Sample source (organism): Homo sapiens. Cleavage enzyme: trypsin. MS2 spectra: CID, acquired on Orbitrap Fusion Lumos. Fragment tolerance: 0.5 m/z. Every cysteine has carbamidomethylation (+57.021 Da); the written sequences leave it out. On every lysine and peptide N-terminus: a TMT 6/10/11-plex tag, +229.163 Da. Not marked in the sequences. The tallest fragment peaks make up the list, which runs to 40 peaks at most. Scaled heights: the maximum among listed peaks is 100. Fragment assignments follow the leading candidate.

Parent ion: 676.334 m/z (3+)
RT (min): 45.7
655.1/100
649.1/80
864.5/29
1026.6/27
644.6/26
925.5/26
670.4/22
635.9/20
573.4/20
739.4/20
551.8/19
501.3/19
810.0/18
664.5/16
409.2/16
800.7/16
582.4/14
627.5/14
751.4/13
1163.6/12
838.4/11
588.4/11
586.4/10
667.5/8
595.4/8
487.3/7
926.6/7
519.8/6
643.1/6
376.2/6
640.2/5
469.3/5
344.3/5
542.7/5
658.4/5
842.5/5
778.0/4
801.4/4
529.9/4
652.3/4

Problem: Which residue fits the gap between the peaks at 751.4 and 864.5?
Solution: Delta = 113.1; match: leucine or isoleucine (L/I) (residue mass 113.1).

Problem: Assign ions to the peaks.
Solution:
mz,ion
864.5,b5
1026.6,y9
925.5,y8
670.4,precursor-H2O³⁺
635.9,b9-H2O²⁺
573.4,y10-H2O²⁺
739.4,y6
551.8,b7²⁺
501.3,b6²⁺
810.0,b12²⁺
409.2,y3
582.4,y10²⁺
751.4,b4
1163.6,y10
838.4,y7
588.4,b3
586.4,b8-H2O²⁺
595.4,b8²⁺
926.6,y8 13C
376.2,b4²⁺
344.3,b1
842.5,y14²⁺
529.9,y13³⁺
652.3,y5

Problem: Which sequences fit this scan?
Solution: NPM(+15.99)YIHTSVSQDFSR (confidence 0.99)

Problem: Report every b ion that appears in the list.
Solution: b1, b3, b4, b5, b6, b7, b8 and b12.